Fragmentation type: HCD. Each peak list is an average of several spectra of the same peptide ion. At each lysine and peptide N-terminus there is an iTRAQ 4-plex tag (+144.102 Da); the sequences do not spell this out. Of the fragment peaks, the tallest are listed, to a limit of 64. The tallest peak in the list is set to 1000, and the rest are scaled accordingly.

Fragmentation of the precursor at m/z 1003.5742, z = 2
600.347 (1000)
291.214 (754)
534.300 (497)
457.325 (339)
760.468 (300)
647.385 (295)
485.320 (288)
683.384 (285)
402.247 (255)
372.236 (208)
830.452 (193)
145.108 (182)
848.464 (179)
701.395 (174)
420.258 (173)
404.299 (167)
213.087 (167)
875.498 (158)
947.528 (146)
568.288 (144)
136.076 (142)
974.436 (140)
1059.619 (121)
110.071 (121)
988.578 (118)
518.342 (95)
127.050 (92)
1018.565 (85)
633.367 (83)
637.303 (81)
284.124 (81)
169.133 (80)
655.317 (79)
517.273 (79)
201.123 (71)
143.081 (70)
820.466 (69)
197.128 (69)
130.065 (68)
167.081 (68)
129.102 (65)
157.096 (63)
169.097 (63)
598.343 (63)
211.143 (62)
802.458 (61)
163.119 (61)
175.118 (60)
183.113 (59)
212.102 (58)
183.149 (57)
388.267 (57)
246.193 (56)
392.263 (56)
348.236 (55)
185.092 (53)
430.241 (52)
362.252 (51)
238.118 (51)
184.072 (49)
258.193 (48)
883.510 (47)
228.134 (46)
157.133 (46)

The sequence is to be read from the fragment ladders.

Charge 2+ and m/z 1003.5742 put the neutral mass of the precursor at 2005.134 Da.

y ladder, starting at 19.018 for water plus a proton, read from the C-terminus:
y1 291.214: +272.196 = K(+144.10)
y2 420.258: +129.044 = E
y3 534.300: +114.042 = N
y4 647.385: +113.085 = L/I
y5 760.468: +113.083 = L/I
y6 875.498: +115.030 = D
y7 988.578: +113.080 = L/I
y8 1059.619: +71.041 = A
Delta mass, final y ion to intact peptide (MH+): 946.52 = an unassigned stretch

Start at 1.007 (a proton) and follow the b series from the N-terminus:
b1 258.193: +257.186 = L/I with the terminal +144.10
b2 372.236: +114.043 = N
b3 485.320: +113.084 = L/I
b4 600.347: +115.027 = D
b5 701.395: +101.048 = T
b6 848.464: +147.069 = F
b7 947.528: +99.064 = V
b8 1018.565: +71.037 = A

Peptide matched to the spectrum: LNIDTFVALDLLNEK, computed mass 2005.134 Da. Note that the steps do not separate L from I.

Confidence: 0.99
Matched peaks:
- 291.214: y1 +K
- 420.258: y2 +E
- 534.300: y3 +N
- 647.385: y4 +L
- 760.468: y5 +L
- 875.498: y6 +D
- 988.578: y7 +L
- 1059.619: y8 +A
- 258.193: b1 +L
- 372.236: b2 +N
- 485.320: b3 +I
- 600.347: b4 +D
- 701.395: b5 +T
- 848.464: b6 +F
- 947.528: b7 +V
- 1018.565: b8 +A
- 402.247: y2-H2O
- 517.273: y3-NH3
- 683.384: b5-H2O
- 830.452: b6-H2O
- 457.325: a3
- 820.466: a6
- 228.134: internal-NI
- 145.108: whole tag